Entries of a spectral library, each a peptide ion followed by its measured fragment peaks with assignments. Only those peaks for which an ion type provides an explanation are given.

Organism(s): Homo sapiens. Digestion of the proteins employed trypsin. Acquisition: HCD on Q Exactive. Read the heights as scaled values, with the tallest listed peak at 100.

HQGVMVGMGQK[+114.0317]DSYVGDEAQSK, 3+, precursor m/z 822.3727
101.071 18 immonium Q
102.055 9 immonium E
104.053 24 immonium M
110.072 51 immonium H
129.102 53 y1-18
130.086 21 y1-17
136.076 61 immonium Y
147.113 31 y1
161.074 5 int. GM-28
173.056 7 int. GD
186.088 12 int. QG
189.069 10 int. GM
201.087 6 int. EA
216.097 6 int. QS
223.108 10 int. SY-28
234.145 28 y2
245.077 5 int. DE
249.098 10 b2-17
251.103 6 int. SY
266.125 31 b2
285.155 6 int. QGV
288.137 7 int. GVM
302.098 10 int. GDE
323.144 6 b3
344.192 13 y3-18
345.176 14 y3-17
355.174 5 b7^2
358.161 13 int. K[+114.0317]D
362.206 13 y3
373.133 10 int. GDEA
394.219 9 a4
422.215 34 b4
427.181 7 int. K[+114.0317]DS-18
428.212 6 int. GQK[+114.0317]
433.240 28 y4
445.192 9 int. K[+114.0317]DS
553.255 39 b5
562.283 24 y5
634.305 15 b11^2
635.295 7 b6-17
652.325 42 b6
677.308 10 y6
709.343 36 b7
716.323 6 y7-18
717.311 6 y7-17
734.331 100 y7
833.401 58 y8
840.385 28 b8
897.403 10 b9
996.461 24 y9
1025.464 31 b10
1083.492 30 y10
1181.493 8 y11-17
1198.523 38 y11
1267.581 7 b11
1452.636 5 b13-17
Probability: 0.90